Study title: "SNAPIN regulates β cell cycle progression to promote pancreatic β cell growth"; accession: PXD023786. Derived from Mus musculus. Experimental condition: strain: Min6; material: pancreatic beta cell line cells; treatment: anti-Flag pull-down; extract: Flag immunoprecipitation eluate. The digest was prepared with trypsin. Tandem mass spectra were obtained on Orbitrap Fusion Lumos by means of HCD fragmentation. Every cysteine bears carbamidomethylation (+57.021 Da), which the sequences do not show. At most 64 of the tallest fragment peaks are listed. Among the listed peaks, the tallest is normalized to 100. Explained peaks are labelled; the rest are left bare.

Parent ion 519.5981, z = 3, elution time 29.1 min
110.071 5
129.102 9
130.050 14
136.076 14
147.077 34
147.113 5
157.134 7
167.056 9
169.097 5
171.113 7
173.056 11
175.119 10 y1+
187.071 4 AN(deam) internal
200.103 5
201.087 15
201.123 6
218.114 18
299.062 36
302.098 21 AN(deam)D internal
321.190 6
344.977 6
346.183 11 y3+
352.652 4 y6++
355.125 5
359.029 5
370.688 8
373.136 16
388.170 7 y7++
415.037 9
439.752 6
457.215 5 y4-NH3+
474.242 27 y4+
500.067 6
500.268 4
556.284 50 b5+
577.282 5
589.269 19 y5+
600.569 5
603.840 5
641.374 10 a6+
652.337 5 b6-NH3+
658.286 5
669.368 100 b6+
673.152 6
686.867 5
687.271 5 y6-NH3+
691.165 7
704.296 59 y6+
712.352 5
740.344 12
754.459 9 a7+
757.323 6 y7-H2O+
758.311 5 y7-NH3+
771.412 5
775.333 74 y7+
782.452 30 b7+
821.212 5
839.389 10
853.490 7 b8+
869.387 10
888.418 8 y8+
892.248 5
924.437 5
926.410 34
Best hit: NGRVEIIAN(deam)DQGNR, very strong, 99%
Molecular formula: C62H105N23O24; Calculated monoisotopic mass: 1555.7703 Da; Mass error: +1.4 ppm; Matched intensity: 54%; Backbone bonds with an ion: 8 of 13; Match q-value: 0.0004; Protein match: Endoplasmic reticulum chaperone BiP (Hspa5, P20029); Measured neutral mass: 1555.772 Da; Order taken from the database: N1-E5, G12-N13